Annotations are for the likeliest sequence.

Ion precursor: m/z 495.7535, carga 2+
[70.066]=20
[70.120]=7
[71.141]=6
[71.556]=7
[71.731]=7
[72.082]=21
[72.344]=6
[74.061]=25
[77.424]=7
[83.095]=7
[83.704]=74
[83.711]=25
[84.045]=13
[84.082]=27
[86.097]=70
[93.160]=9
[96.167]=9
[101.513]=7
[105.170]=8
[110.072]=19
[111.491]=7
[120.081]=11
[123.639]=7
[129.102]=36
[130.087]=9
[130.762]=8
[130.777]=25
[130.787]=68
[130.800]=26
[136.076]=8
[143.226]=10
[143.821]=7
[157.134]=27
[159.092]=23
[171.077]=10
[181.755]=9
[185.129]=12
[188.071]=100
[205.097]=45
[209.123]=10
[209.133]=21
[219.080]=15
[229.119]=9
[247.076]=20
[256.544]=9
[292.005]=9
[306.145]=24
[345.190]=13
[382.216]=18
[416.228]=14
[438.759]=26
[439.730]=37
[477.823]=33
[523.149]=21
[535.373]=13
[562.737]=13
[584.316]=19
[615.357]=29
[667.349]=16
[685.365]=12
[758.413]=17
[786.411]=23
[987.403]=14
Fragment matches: 205.10: y1 +W, 306.15: y2 +T, 345.19: b3 +STR, 416.23: b4 +A, 584.32: b6 +PA, 685.37: b7 +T, 786.41: b8 +T, 171.08: b2-H2O, 667.35: b7-H2O, 758.41: a8, 70.07: imm. P, 74.06: imm. T, 159.09: imm. W
Interpretation: STRAPATTW
Estimated confidence: 99%
Mods: none
Precursor mass error: -0.6 ppm
Backbone bonds with an ion: 5 of 8
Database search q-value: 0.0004
Source protein: Armadillo repeat-containing X-linked protein 1 (ARMCX1, Q9P291)
Residues: 177-185

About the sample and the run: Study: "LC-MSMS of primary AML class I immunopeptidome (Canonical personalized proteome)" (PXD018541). Origin (species): Homo sapiens. Experimental condition: material: leukemic blasts; clinical group: acute myeloid leukemia; extract: MHC class I peptides. The peptides were not produced by a protease digestion step. Instrument of acquisition: Q Exactive HF.